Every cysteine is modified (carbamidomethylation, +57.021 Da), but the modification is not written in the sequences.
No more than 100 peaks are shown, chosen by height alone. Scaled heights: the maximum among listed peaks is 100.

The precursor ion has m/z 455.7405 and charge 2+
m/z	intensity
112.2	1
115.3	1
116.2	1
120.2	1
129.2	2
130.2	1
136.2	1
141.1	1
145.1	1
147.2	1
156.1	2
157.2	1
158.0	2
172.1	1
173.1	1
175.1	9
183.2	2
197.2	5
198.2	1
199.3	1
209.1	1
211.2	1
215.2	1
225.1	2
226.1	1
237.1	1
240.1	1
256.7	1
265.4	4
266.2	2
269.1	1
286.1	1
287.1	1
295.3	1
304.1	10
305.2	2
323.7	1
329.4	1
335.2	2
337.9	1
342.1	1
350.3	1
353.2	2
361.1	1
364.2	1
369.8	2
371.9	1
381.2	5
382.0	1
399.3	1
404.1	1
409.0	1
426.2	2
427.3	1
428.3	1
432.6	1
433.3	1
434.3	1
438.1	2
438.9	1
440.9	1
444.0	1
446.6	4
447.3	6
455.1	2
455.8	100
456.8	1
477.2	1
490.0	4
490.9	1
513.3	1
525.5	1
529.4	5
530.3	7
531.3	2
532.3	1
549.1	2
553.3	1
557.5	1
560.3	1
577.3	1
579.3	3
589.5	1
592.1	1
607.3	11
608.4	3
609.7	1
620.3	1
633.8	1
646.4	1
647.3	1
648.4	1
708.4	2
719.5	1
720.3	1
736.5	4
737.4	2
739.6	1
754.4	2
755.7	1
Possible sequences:
* (-17.03)-QLRPEER (98%)
Elemental formula: C38H63N13O13
Calculated mass: 909.4668 Da
Bonds covered: 5 of 6
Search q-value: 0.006
Observed mass: 909.466 Da
Order taken from the database: Q1-L2
Annotated peaks:
y1: 175.1
a2: 197.2
b2: 225.1
y2-H2O: 286.1
y2: 304.1
a3: 353.2
b3-NH3: 364.2
b3: 381.2
b3 isotope: 382.0
y3: 433.3
parent-H2O²⁺: 446.6
y4: 530.3
y4 isotope: 531.3
b5: 607.3
b5 isotope: 608.4
b6: 736.5
b6 isotope: 737.4

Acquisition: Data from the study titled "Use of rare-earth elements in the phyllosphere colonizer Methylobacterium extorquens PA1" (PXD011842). The sample was sourced from Methylorubrum extorquens PA1. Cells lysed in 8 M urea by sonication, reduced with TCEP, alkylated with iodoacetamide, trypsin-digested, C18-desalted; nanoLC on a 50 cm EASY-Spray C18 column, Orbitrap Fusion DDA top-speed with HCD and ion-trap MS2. Experimental condition: strain: PA1; material: bacterial cells; setting: in planta (Arabidopsis thaliana phyllosphere). Digest: trypsin. The peptide ions were fragmented by HCD; the mass spectrometer was Orbitrap Fusion. Low-resolution MS/MS; allow 0.5 m/z on fragment masses.